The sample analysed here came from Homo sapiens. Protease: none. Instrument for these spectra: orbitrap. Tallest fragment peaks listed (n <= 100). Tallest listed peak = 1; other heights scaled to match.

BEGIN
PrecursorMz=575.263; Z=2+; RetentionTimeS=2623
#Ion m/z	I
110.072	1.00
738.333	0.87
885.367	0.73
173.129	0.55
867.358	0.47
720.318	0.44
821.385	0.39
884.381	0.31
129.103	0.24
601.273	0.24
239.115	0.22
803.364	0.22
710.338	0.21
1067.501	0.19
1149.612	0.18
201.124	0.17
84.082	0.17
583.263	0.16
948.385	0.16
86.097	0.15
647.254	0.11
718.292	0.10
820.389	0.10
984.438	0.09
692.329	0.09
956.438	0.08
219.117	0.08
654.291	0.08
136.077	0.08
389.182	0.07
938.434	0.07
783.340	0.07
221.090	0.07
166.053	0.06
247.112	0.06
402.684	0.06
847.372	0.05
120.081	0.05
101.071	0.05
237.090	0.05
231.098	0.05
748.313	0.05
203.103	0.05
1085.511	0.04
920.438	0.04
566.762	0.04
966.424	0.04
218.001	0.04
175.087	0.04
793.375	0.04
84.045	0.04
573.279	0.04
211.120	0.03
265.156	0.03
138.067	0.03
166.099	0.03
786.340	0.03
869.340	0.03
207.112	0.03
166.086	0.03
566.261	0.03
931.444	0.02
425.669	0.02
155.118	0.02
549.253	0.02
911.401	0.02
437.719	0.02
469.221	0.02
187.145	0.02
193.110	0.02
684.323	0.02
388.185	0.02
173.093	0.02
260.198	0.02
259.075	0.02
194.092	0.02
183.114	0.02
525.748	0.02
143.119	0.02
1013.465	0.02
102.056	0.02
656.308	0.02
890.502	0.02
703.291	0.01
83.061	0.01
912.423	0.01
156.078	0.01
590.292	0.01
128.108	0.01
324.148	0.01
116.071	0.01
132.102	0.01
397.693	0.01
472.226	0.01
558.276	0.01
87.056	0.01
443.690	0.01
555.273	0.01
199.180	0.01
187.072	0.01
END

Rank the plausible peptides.
HTFTNHM[Oxidation]VF
Confidence: confident, 99%

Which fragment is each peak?
y_1 (166.09), y_2 (265.16), y_4 (549.25), y_7 (911.40), b_2 (239.12), b_5 (601.27), b_6 (738.33), b_7 (885.37), b_8 (984.44), b_4-H2O (469.22), b_5-H2O (583.26), b_6-H2O (720.32), b_7-H2O (867.36), b_8-CH4SO (920.44), b_8-H2O (966.42), a_2 (211.12), a_5 (573.28), a_6 (710.34), a_8 (956.44), prec-H2O^2+ (566.26), internal-M[Oxidation]V-CO (219.12), internal-M[Oxidation]V (247.11), immonium N (87.06), immonium H (110.07), immonium F (120.08)